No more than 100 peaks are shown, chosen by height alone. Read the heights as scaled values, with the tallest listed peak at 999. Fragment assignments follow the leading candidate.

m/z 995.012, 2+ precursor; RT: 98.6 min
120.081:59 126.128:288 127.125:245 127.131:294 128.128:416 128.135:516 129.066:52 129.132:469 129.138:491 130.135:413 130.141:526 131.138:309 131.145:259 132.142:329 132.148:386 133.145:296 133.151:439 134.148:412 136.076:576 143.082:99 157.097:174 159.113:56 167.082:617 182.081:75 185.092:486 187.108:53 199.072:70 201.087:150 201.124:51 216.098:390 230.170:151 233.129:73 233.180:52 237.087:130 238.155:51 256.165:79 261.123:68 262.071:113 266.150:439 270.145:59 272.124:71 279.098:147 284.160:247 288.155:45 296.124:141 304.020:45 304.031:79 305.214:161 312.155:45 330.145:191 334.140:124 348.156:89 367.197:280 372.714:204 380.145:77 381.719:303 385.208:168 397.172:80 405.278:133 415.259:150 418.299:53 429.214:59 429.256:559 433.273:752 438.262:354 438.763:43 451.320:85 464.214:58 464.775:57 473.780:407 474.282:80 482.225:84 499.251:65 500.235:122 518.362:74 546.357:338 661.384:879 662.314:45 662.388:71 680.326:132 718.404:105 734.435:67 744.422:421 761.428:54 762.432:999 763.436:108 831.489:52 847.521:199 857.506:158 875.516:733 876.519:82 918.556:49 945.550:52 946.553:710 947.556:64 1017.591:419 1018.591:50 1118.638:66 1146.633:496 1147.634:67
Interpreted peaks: b4 at 762.43, b3 at 661.38, b1 at 433.27, b5 at 875.52, b6 at 946.55, PS-H2O internal at 167.08, immonium Y at 136.08, reporter ion at 130.14, reporter ion at 128.14, b8 at 1146.63, reporter ion at 129.14, PS internal at 185.09, reporter ion at 129.13, reporter ion at 133.15, PSV-H2O internal at 266.15, b4-H2O at 744.42, b7 at 1017.59, reporter ion at 128.13, reporter ion at 130.14, reporter ion at 134.15, TN internal at 216.10, reporter ion at 132.15, b2 at 546.36, reporter ion at 132.14, reporter ion at 131.14, reporter ion at 133.15, reporter ion at 127.13, reporter ion at 126.13, reporter ion at 131.15, PSV internal at 284.16, reporter ion at 127.13, a5 at 847.52, YPS-H2O internal at 330.15, PS-CO internal at 157.10, LAAE internal at 385.21, tag ion at 305.21, b5-H2O at 857.51, AE internal at 201.09, y2-NH3 at 279.10, y2 at 296.12, a1 at 405.28, y6 at 680.33, b4 iso1 at 763.44, AA internal at 143.08, YPS internal at 348.16, b5 iso1 at 876.52, y3 at 397.17, LAA internal at 256.17, y3-NH3 at 380.15, y1 at 182.08, a2 at 518.36, YP-CO internal at 233.13, AAE internal at 272.12, b3 iso1 at 662.39, YP internal at 261.12, a4 at 734.44, b8 iso1 at 1147.63, a8 at 1118.64, PSVTN internal at 499.25, b6 iso1 at 947.56, SVT-H2O internal at 270.15, SV-CO internal at 159.11, SV internal at 187.11, VT internal at 201.12, b7 iso1 at 1018.59, a6 at 918.56, y6-H2O at 662.31, SVT internal at 288.16
Call: (+304.21)-QIDTLAAEYPSVTNY
Confidence in the match: 99%
Molecular formula: C83[13C]7H138N18[15N]2O30 | Calculated mass: 1988.0063 Da | Share of listed intensity explained: 81% | Backbone bonds with an ion: 12 of 14 | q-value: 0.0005 | Taxon: Rattus norvegicus | Neutral mass: 1988.009 Da | Specificity: one end was not made by the enzyme

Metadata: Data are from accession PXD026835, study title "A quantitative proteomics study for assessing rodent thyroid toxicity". This sample is of Rattus norvegicus origin. The sample: strain: Wistar (RjHan:WI), male; material: liver; fraction: 1. Proteins were proteolysed with trypsin. Instrument and fragmentation method: Q Exactive HF, HCD.